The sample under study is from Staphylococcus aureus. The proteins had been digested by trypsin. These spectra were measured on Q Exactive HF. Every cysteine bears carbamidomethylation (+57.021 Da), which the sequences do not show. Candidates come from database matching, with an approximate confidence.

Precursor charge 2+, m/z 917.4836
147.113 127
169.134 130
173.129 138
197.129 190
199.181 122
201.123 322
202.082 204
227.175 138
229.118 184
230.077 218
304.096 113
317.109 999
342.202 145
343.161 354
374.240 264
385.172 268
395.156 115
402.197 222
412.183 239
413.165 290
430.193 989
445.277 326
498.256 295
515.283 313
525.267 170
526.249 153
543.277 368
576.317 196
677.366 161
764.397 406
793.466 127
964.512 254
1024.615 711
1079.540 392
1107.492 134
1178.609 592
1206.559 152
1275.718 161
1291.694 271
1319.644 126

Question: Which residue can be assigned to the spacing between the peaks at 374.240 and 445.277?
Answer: The spacing comes out at 71.037. That corresponds to alanine (A), residue mass 71.037.

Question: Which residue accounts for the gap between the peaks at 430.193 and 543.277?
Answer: Difference 113.084, in line with leucine or isoleucine (L/I) (residue mass 113.084).

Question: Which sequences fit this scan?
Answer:
1. ISNDLIVDSISTMANIK (firm, 99%)

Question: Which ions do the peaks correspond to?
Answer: 147.113: y1+ | 374.240: y3+ | 445.277: y4+ | 576.317: y5+ | 677.366: y6+ | 764.397: y7+ | 964.512: y9+ | 1079.540: y10+ | 1178.609: y11+ | 1291.694: y12+ | 201.123: b2+ | 430.193: b4+ | 543.277: b5+ | 412.183: b4-H2O+ | 413.165: b4-NH3+ | 525.267: b5-H2O+ | 526.249: b5-NH3+ | 173.129: a2+ | 402.197: a4+ | 515.283: a5+ | 199.181: int(LI-CO) | 202.082: int(SN) | 227.175: int(LI) | 229.118: int(DL) | 230.077: int(ND) | 317.109: int(SND) | 342.202: int(DLI) | 343.161: int(NDL)
Looks chimeric with: GMDIVIVTTANTDEEAR [z=2] - 304.096: b3+ | 1107.492: y10+ | 1206.559: y11+ | 1319.644: y12+